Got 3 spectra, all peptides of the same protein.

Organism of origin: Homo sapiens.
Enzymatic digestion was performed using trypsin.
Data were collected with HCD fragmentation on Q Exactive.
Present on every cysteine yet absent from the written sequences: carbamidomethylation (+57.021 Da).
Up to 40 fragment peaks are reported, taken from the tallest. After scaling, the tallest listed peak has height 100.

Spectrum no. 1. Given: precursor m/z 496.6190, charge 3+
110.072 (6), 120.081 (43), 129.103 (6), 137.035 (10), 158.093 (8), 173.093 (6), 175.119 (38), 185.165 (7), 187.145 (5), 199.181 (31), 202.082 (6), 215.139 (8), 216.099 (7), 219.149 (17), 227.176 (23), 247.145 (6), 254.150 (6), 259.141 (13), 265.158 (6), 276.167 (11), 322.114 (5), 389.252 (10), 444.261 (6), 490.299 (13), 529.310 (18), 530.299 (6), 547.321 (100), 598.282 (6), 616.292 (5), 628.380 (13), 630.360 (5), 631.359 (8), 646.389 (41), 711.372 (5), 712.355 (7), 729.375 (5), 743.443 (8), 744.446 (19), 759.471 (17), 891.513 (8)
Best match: ILATNSELVGTLTR (firm, 99%)
Fragment assignments: y1-NH3 at 158.093, int(AT) at 173.093, y1 at 175.119, int(TL-CO) at 187.145, a2 at 199.181, int(NS) at 202.082, int(TL) at 215.139, int(TN) at 216.099, b2 at 227.176, y2-NH3 at 259.141, y5-H2O^2 at 265.158, y2 at 276.167, y3 at 389.252, y4 at 490.299, y5-H2O at 529.310, y5-NH3 at 530.299, y5 at 547.321, y6-H2O at 628.380, y6 at 646.389, b7-H2O at 711.372, b7-NH3 at 712.355, b7 at 729.375, y7 at 759.471

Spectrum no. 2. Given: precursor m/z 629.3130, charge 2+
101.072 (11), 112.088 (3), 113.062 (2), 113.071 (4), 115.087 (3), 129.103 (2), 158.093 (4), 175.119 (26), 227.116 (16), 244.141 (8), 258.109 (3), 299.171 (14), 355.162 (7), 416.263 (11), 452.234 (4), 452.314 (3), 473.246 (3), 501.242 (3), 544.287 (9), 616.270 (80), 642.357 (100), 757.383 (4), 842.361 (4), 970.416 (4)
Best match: SRQEDPEQLR (firm, 99%)
Fragment assignments: imm Q at 101.072, imm R-NH3 at 112.088, y1-NH3 at 158.093, y1 at 175.119, b2-NH3 at 227.116, b2 at 244.141, int(QE) at 258.109, int(PEQ) at 355.162, y3 at 416.263, a4 at 473.246, b4 at 501.242, b5 at 616.270, y5 at 642.357, y6 at 757.383, b7 at 842.361, b8 at 970.416

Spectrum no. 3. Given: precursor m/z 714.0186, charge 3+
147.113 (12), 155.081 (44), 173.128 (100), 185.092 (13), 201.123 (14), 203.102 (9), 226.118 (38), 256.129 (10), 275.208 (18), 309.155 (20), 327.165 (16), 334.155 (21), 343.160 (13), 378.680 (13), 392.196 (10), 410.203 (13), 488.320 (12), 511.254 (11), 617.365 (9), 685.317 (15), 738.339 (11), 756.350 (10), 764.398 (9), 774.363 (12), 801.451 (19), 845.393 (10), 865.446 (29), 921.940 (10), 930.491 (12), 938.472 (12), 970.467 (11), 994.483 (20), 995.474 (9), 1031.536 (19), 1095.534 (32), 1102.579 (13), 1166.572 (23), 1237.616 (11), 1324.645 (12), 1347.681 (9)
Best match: TVPGATTTSSAATETM[Oxidation]ENVKK (firm, 99%)
Fragment assignments: y1 at 147.113, int(PG) at 155.081, a2 at 173.128, int(TT-H2O) at 185.092, b2 at 201.123, int(TT) at 203.102, int(PGA) at 226.118, y2 at 275.208, int(PGAT) at 327.165, int(ENV) at 343.160, y4 at 488.320, y5 at 617.365, y6 at 764.398, y7-CH4SO at 801.451, y7 at 865.446, y18^2 at 921.940, y8-CH4SO at 930.491, y19-CH4SO^2 at 938.472, y19^2 at 970.467, y8 at 994.483, y9-CH4SO at 1031.536, y9 at 1095.534, y10-CH4SO at 1102.579, y10 at 1166.572, y11 at 1237.616, y12 at 1324.645, y13-CH4SO at 1347.681

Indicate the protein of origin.
Transcription initiation factor TFIID subunit 4 (TAF4, O00268).

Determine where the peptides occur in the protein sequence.
TVPGATTTSSAATETMENVKK (575-595), ILATNSELVGTLTR (852-865), SRQEDPEQLR (974-983).

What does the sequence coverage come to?
Coverage 4% (45/1085 residues).